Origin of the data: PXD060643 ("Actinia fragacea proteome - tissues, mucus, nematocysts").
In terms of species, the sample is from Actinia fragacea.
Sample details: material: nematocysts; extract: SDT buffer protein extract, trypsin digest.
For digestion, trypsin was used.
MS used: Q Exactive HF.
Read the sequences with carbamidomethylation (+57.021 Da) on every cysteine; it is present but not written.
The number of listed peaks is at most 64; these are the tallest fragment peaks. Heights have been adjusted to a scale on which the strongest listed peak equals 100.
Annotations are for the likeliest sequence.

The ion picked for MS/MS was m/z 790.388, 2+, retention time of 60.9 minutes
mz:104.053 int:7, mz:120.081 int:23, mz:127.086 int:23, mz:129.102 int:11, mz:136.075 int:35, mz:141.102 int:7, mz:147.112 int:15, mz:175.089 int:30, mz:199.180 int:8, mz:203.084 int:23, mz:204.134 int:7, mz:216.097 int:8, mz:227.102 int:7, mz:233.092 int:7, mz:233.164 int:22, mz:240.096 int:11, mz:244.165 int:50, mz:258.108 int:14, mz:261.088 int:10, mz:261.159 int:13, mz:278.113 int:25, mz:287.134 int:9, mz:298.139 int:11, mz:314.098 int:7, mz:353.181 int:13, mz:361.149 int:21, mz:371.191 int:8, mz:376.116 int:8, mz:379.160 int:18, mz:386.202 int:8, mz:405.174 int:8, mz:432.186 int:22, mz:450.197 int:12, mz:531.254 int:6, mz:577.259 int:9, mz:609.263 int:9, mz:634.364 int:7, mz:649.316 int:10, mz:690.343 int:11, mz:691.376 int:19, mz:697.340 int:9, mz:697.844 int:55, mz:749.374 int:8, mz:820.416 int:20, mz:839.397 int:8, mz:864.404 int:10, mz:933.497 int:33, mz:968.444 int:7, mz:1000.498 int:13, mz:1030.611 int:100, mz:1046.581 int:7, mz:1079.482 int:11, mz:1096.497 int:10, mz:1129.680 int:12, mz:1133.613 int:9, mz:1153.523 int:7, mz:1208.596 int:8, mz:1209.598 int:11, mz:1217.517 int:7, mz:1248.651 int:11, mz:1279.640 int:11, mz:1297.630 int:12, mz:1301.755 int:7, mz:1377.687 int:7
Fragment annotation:
* 120.081 = Imm-F
* 129.102 = y1-H2O
* 147.112 = y1
* 240.096 = b2-H2O
* 258.108 = b2
* 353.181 = b3-H2O
* 371.191 = b3
* 839.397 = y7
* 968.444 = y8
* 1079.482 = y9-NH3
* 1096.497 = y9
* 1209.598 = y10
ID: EQLLQEGFTNWSK - good
Monoisotopic mass: 1578.7678 Da | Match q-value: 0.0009 | Measured neutral mass: 1578.761 Da | Order taken from the database: E1-Q2, G7-S12
Likely co-fragmented peptide: YNTAVPSVLTLTATK (2+, m/z 789.94): b2 278.113, b3 379.160, b4 450.197, y10 1030.611, y11 1129.680, y13 1301.755